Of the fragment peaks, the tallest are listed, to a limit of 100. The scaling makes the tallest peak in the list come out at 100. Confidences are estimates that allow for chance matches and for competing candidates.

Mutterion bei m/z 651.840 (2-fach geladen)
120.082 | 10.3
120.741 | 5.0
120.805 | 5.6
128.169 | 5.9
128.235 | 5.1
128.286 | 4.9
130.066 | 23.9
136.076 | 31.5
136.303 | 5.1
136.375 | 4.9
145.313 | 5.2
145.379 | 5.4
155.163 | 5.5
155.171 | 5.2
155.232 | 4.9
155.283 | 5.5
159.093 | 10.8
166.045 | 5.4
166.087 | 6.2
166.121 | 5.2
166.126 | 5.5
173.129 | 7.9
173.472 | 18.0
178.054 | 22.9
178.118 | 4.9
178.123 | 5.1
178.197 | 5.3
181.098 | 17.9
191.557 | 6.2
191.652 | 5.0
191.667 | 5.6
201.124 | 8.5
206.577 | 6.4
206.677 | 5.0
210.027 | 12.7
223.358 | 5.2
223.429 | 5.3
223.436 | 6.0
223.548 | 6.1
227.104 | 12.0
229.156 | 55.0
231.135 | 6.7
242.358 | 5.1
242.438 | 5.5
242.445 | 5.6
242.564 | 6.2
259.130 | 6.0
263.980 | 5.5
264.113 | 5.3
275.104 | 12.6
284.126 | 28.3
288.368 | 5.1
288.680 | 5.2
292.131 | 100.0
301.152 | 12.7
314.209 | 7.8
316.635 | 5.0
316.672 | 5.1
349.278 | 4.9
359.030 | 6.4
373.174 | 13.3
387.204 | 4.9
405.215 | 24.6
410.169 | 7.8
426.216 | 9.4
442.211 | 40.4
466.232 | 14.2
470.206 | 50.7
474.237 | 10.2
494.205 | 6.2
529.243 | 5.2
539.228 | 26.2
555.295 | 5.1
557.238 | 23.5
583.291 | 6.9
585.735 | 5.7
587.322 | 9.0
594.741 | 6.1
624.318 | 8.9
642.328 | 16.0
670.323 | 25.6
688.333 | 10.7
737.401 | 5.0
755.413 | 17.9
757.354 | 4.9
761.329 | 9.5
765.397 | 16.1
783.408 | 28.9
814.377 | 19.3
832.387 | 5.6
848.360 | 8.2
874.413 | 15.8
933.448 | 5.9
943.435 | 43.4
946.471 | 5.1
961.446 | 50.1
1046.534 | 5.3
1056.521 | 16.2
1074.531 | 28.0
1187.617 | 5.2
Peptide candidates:
  YQIPEGWSILP, probability 99%
PTMs: none
Chemical formula: C63H91N13O17
Monoisotopic mass: 1301.6656 Da
Matched intensity: 47%
Bond coverage: 7 of 10
Peptide ends: one end was not made by the enzyme
Order not fixed by the main ion series: Y1-Q2, P4-G6
Fragment matches: imm(Y) = 136.076; imm(W) = 159.093; y2 = 229.156; b2-NH3 = 275.104; int PEG = 284.126; b2 = 292.131; int SIL = 314.209; b3-H2O = 387.204; b3 = 405.215; int PEGW = 470.206; int PEGWS = 557.238; b6-H2O = 670.323; b6 = 688.333; y7-H2O = 783.408; b7 = 874.413; a8 = 933.448; b8-H2O = 943.435; b8 = 961.446; a9 = 1046.534; b9-H2O = 1056.521; b9 = 1074.531; b10 = 1187.617

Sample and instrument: Sample from Candidatus Kuenenia stuttgartensis. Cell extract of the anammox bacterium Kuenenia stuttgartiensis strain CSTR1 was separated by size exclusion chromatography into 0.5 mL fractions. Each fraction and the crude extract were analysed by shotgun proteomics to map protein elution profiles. Conditions of this sample: run type: fraction series; strain: CSTR1; material: cell extract; extract: size exclusion fraction F3 (0.5 mL); fraction: F3. Peptides were generated by digestion with trypsin. Run on Orbitrap Fusion, fragmented with HCD.